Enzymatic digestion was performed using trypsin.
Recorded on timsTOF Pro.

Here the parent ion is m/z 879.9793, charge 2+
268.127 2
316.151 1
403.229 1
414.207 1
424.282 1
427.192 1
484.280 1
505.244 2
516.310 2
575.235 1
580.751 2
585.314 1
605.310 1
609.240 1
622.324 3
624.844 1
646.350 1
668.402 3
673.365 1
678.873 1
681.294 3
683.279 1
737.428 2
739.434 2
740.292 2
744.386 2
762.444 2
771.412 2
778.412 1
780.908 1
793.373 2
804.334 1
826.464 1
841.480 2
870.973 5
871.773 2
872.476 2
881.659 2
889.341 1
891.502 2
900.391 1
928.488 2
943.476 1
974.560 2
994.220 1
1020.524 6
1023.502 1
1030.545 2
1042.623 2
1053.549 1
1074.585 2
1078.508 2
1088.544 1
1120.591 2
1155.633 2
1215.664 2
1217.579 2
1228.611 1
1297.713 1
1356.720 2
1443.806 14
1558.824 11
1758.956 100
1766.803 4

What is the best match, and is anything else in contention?
SLDPVKVEIDFINAAK, high

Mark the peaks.
403.229 [y4], 516.310 [y5 +I], 778.412 [y7 +DF], 891.502 [y8 +I], 1020.524 [y9 +E], 1443.806 [y13], 1558.824 [y14 +D], 316.151 [b3 +SLD], 739.434 [b7], 622.324 [b11++], 1356.720 [b12 +I], 678.873 [b12++], 771.412 [b14++ +NA], 646.350 [y6-NH3], 870.973 [precursor-H2O++], 1758.956 [precursor]

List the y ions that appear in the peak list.
y4, y5, y7, y8, y9, y13 and y14.

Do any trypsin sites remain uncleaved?
Yes, 1; the enzyme did not cut after K6.

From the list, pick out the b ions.
b3, b7, b11, b12 and b14.

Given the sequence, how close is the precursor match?
Error -7.0 ppm vs. calculated m/z 879.9855.